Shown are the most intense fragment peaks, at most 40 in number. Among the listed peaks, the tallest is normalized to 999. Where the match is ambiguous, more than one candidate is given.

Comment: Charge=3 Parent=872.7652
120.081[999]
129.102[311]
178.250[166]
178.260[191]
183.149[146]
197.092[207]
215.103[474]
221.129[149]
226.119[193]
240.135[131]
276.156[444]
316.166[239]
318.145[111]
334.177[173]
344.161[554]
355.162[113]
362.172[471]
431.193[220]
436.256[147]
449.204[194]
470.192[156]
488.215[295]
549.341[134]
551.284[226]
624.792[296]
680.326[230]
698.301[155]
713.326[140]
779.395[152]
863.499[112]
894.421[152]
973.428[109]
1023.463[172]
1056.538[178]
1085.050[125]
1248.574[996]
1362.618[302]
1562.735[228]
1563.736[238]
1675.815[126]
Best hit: (+42.01)-ATFSGPAGPILSLNPQEDVEFQKE
Probability: 0.99
PTMs: acetylation on the N-terminus
Formula: C117H178N28O40
Precursor error: -0.7 ppm
Share of listed intensity explained: 81%
Backbone bonds with an ion: 13 of 23
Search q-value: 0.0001
Protein's organism: Homo sapiens
Residues whose order the peaks leave open: A1-T2, G5-I10, S12-L13, P15-Q16, F21-Q22, K23-E24
Explained peaks: 120.081 immonium F | 1248.574 y10 | 344.161 b3-18 | 215.103 b2 | 362.172 b3 | 276.156 y2 | 1362.618 y11 | 624.792 y10^2+ | 488.215 b5-18 | 1563.736 y13 13C | 680.326 y5 | 1562.735 y13 | 551.284 y4 | 431.193 b4-18 | 197.092 b2-18 | 449.204 b4 | 226.119 int. PQ | 334.177 a3 | 1023.463 y8 | 470.192 int. PQED | 698.301 int. PQEDVE | 779.395 y6 | 894.421 y7 | 436.256 int. PAGPI | 713.326 b8-18 | 549.341 int. PAGPIL | 1675.815 y14 | 355.162 int. PQE

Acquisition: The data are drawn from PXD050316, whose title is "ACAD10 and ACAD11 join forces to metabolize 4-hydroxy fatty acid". The material is from Homo sapiens. Recorded for this sample: material: cell lysate affinity pull-down; extract: anti-HA pull-down. For digestion, Glu-C was used. Instrument: Orbitrap Fusion Lumos; fragmentation: HCD.